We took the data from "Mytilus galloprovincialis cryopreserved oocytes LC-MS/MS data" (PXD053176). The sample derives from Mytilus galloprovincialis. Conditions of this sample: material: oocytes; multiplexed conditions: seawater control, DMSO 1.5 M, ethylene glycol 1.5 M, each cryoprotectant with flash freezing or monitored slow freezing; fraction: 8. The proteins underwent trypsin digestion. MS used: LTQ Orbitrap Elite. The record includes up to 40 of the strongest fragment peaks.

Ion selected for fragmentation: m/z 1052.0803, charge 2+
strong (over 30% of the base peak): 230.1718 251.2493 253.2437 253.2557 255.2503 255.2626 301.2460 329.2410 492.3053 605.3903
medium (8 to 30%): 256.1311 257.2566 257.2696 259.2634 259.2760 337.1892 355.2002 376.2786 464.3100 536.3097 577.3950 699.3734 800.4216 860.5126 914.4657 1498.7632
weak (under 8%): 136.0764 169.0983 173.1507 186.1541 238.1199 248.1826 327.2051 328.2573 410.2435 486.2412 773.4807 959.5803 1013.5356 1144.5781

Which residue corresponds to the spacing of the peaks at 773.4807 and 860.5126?
For a gap of 87.0319, the match is serine (S), with residue mass 87.0320.

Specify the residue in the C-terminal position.
K = lysine.

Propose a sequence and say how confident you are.
1. (+229.16)-VYLPASVMVNTYC(+57.02)K(+229.16) - 0.99

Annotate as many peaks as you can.
230.17 = tag ion, 492.31 = b2, 329.24 = b1, 301.25 = a1, 605.39 = b3, 464.31 = a2, 914.47 = y5, 536.31 = y2, 577.40 = a3, 376.28 = y1, 256.13 = PAS internal, 355.20 = PASV internal, 699.37 = y3, 1498.76 = y11, 860.51 = b6, 800.42 = y4, 238.12 = PAS-18 internal, 773.48 = b5, 1013.54 = y6, 1144.58 = y7, 486.24 = PASVM internal, 136.08 = immonium Y, 169.10 = PA internal, 959.58 = b7

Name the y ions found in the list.
y1, y2, y3, y4, y5, y6, y7 and y11.

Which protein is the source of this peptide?
Vitellogenin domain-containing protein (MGAL_10B068583, A0A8B6DJL7), residues 312 to 325.